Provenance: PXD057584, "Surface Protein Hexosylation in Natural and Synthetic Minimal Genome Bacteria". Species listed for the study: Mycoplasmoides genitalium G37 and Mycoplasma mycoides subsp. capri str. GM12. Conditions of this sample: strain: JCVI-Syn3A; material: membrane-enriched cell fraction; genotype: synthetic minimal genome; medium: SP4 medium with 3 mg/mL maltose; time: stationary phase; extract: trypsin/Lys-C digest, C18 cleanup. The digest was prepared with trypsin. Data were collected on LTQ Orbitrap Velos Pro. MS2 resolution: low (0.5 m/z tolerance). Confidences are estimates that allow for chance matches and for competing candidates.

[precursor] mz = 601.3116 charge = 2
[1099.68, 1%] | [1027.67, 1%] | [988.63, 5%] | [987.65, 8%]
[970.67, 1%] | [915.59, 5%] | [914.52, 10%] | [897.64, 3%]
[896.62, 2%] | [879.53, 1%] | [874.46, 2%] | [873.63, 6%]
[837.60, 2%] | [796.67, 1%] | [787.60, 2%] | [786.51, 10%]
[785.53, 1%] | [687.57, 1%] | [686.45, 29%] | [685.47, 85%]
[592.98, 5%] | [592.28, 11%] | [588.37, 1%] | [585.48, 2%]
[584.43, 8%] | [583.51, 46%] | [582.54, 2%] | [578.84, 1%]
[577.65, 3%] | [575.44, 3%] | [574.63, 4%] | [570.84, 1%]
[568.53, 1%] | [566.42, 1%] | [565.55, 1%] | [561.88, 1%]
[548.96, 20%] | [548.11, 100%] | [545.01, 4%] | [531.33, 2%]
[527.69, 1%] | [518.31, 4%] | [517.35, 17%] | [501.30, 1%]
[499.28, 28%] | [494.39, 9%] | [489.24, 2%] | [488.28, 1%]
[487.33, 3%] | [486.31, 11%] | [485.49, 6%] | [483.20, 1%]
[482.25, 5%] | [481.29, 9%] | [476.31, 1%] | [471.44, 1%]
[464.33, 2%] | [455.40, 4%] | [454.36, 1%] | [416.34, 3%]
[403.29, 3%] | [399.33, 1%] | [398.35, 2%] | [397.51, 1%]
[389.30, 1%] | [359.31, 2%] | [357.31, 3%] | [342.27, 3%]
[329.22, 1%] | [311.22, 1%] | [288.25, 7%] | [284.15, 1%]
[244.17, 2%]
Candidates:
* LTNSTPGQDIR [99%]
Chemical formula: C49H84N16O19
Theoretical neutral mass: 1200.6099 Da
Error: -1.0 ppm
Matched intensity: 47%
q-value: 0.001
Protein: Valine--tRNA ligase (valS, Q6MTU2)
Location: 551-561
Precursor neutral mass: 1200.609 Da
Termini: one end was not made by the enzyme
Residues whose order the peaks leave open: P6-Q8, I10-R11
Marked peaks:
288.25 → y2
403.29 → y3
685.47 → y6
786.51 → y7
873.63 → y8
987.65 → y9
494.39 → y9²⁺
545.01 → y10²⁺
416.34 → b4
517.35 → b5
914.52 → b9
499.28 → b5-H2O
896.62 → b9-H2O
592.28 → precursor-H2O²⁺
518.31 → b5 M+1
686.45 → y6 M+1
787.60 → y7 M+1
874.46 → y8 M+1
915.59 → b9 M+1
988.63 → y9 M+1